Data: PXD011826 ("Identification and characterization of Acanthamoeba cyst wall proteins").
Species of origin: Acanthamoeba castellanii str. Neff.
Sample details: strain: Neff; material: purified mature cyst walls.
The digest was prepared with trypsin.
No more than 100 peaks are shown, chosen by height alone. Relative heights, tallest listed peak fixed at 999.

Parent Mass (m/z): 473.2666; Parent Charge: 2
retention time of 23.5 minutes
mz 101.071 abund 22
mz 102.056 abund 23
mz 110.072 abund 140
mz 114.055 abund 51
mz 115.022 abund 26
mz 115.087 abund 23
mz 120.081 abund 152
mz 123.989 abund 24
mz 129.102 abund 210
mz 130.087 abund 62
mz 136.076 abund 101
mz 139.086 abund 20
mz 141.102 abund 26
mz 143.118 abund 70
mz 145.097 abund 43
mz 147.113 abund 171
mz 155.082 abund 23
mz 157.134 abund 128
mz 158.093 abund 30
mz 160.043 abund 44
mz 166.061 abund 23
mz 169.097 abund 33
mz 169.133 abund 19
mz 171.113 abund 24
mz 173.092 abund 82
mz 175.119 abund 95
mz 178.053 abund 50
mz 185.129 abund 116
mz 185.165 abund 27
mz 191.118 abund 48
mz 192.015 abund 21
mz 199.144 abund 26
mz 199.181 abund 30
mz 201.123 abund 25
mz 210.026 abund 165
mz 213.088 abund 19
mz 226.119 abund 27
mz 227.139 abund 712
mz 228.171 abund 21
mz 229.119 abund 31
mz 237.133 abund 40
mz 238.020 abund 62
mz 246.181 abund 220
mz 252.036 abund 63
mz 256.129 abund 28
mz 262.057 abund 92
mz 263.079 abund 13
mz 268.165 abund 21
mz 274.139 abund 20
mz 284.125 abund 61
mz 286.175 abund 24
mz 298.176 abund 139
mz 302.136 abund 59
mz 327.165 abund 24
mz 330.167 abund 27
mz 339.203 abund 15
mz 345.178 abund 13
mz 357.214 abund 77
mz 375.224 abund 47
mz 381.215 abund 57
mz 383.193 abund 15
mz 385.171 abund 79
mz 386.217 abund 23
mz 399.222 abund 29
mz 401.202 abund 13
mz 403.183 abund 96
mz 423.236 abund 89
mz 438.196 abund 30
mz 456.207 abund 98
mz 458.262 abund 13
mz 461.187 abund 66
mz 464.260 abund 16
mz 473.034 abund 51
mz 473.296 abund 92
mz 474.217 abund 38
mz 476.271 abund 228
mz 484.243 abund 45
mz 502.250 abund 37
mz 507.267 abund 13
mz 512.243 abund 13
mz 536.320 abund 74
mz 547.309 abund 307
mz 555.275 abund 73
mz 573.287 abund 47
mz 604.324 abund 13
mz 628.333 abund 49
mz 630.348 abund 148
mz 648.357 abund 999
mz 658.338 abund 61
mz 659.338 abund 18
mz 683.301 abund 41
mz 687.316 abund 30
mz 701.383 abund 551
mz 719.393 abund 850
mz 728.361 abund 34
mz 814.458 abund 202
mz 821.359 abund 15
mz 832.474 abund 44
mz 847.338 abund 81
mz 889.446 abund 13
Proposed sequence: (ac)-ALATATEVK (prob. 0.99)
Modifications: acetylation on the N-terminus; Explained intensity: 66%; Species: Acanthamoeba castellanii; Residues the ladder does not order: none
Assignments:
- imm. E, 102.056
- b1, 114.055
- y1-H2O, 129.102
- y1-NH3, 130.087
- int. AT-CO, 145.097
- y1, 147.113
- int. AT-H2O, 155.082
- int. LA-CO, 157.134
- int. AT, 173.092
- int. LA, 185.129
- a2, 199.144
- int. EV-CO, 201.123
- b2, 227.139
- y2-H2O, 228.171
- int. EV, 229.119
- y2, 246.181
- int. TAT-H2O, 256.129
- int. LAT-H2O, 268.165
- int. TAT, 274.139
- int. ATE-H2O, 284.125
- int. LAT, 286.175
- b3, 298.176
- int. ATE, 302.136
- int. TEV, 330.167
- int. ATAT, 345.178
- y3-H2O, 357.214
- y3, 375.224
- b4-H2O, 381.215
- b4, 399.222
- int. ATEV, 401.202
- int. TATE, 403.183
- y4-H2O, 458.262
- prec-H2O^2, 464.260
- y4, 476.271
- y5, 547.309
- y6-H2O, 630.348
- y6, 648.357
- y7-H2O, 701.383
- y7, 719.393
- y8, 832.474